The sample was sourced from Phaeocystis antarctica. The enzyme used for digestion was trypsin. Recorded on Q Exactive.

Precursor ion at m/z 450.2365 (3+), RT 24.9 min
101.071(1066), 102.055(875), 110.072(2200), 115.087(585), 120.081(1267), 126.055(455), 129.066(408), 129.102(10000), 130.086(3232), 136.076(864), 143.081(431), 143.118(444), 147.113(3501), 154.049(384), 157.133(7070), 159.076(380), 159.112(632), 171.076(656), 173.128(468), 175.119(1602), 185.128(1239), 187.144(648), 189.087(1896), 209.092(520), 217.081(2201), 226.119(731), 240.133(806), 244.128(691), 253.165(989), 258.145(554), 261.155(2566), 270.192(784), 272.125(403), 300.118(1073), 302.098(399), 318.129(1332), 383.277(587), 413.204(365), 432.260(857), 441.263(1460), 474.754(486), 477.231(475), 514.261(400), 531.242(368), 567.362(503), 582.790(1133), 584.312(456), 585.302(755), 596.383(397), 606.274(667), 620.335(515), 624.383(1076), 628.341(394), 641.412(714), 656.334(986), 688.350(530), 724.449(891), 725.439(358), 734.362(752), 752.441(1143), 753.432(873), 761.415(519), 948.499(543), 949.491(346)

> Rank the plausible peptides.
1. ALSETLKETDNK: 0.99

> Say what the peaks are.
129.102 = y1-H2O, 157.133 = a2, 147.113 = y1, 130.086 = y1-NH3, 261.155 = y2, 318.129 = int(SET), 185.128 = b2, 582.790 = y10^2, 300.118 = int(SET-H2O), 102.055 = imm E, 734.362 = y6, 244.128 = y2-NH3, 606.274 = y5, 948.499 = y8, 474.754 = y8^2, 477.231 = y4

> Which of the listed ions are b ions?
b2.

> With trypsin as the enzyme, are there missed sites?
Missed after K7; count 1.